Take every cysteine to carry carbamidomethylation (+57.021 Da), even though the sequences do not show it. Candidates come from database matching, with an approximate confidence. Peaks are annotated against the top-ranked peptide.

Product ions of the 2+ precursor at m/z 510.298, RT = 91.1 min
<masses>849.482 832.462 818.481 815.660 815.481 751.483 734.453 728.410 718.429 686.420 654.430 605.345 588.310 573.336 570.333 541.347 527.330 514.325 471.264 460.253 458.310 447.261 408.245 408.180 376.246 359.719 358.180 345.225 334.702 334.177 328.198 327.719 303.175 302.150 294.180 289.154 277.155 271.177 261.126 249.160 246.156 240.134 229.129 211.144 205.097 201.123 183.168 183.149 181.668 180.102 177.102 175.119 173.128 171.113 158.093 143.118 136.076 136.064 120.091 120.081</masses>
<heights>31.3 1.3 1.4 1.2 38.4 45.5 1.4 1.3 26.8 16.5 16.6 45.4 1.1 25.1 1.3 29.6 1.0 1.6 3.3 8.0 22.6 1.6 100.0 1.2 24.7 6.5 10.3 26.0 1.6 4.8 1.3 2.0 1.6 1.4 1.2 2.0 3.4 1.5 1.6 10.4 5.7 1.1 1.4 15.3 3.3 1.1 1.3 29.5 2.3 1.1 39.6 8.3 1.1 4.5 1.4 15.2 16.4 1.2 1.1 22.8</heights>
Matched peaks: y1 +R 175.119 | y3 +GL 345.225 | y4 +D 460.253 | y5 +L 573.336 | y6 +L 686.420 | y7 +Y 849.482 | b2 +AV 171.113 | b3 +Y 334.177 | b4 +L 447.261 | y1-NH3 158.093 | y2-NH3 271.177 | y3-NH3 328.198 | y7-NH3 832.462 | a2 143.118 | imm Y 136.076
Peptide: AVYLLDGLR (prob. 99%)
Monoisotopic mass: 1018.5811 Da; Backbone bonds with an ion: 6 of 8; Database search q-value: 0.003; Measured neutral mass: 1018.581 Da

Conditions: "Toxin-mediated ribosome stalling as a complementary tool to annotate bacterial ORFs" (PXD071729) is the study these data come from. The sample originates from Mycobacterium tuberculosis H37Rv. Enzyme: trypsin. Instrument of acquisition: Orbitrap Eclipse.